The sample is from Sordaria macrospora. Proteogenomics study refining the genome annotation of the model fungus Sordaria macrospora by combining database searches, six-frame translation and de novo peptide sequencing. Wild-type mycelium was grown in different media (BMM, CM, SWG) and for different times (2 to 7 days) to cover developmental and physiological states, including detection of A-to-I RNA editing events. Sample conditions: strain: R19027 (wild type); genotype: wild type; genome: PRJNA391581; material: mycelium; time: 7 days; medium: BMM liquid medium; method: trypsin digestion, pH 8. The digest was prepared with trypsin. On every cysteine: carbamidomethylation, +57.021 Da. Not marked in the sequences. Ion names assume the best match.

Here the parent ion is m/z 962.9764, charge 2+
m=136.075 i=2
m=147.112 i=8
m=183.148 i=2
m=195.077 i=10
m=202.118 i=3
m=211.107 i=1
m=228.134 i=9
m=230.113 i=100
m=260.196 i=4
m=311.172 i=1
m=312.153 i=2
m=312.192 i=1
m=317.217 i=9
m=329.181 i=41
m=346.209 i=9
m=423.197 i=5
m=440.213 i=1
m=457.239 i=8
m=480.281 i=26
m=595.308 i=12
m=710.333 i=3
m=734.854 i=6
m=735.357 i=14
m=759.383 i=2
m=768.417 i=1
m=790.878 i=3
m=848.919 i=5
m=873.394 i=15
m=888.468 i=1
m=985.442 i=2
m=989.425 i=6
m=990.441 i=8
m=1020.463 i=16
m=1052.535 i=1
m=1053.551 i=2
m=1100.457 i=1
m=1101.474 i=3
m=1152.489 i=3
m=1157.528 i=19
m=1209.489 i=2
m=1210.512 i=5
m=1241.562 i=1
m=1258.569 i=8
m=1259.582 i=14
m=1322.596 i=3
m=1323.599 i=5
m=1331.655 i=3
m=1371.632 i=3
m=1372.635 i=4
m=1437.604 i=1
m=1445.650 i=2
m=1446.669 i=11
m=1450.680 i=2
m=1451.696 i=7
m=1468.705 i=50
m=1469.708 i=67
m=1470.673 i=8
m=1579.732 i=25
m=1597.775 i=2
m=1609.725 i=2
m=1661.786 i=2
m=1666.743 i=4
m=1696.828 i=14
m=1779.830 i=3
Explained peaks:
147.112  y1
260.196  y2
317.217  y3
480.281  y4
595.308  y5
710.333  y6
873.394  y7
1020.463  y8
1157.528  y9
1258.569  y10
1468.705  y12
734.854  y12^2
230.113  b2
329.181  b3
457.239  b4
768.417  b7
1445.650  b12
1450.680  y12-H2O
1579.732  y13-NH3
311.172  b3-H2O
312.153  b3-NH3
440.213  b4-NH3
202.118  a2
228.134  int(QV)
312.192  int(PLT)
759.383  int(PLTHFY)
136.075  imm Y
1469.708  y12 13C
Best candidate: TQVQPLTHFYDDYGLK
ID confidence: 0.99
Next best: none found
Formula: C89H129N21O27 | Calculated mass: 1923.9367 Da | Cleavages seen: 13 of 15 | Measured neutral mass: 1923.938 Da | Residues the ladder does not order: T1-Q2, P5-L6